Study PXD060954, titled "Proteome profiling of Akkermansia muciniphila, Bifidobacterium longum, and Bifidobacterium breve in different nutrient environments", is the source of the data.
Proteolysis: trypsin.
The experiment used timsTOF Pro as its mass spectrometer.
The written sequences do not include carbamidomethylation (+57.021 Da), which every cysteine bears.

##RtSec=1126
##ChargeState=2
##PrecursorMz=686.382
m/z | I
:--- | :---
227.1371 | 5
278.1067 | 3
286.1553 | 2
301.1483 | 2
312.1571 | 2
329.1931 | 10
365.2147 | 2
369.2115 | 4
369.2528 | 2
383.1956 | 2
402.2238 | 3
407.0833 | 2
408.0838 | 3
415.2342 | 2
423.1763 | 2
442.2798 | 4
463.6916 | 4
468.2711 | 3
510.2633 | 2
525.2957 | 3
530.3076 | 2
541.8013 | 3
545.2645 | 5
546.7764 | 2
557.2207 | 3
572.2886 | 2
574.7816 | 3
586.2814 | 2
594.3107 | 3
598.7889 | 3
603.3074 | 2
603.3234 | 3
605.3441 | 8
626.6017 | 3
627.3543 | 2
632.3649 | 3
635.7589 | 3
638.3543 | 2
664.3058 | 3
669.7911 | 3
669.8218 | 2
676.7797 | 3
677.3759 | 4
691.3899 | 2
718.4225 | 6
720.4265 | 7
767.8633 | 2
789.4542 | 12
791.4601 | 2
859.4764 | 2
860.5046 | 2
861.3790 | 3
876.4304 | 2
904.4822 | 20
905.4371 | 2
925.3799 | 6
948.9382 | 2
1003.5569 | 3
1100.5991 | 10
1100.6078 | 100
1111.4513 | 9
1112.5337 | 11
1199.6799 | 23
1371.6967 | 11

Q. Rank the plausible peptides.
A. TAVPVN(deam)ALYLPGR
Match confidence: very strong, 99%

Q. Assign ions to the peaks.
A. 312.1571 (int(PVN(deam))); 329.1931 (y3); 369.2115 (b4); 442.2798 (y4); 605.3441 (y5); 627.3543 (y12-NH3++); 677.3759 (precursor-H2O++); 718.4225 (y6); 789.4542 (y7); 904.4822 (y8); 1003.5569 (y9); 1100.6078 (y10); 1199.6799 (y11)

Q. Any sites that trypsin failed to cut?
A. None present.

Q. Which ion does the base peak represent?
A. mz=1100.6078; ion=y10; description=the last 10 residues (PVNALYLPGR), charge 1+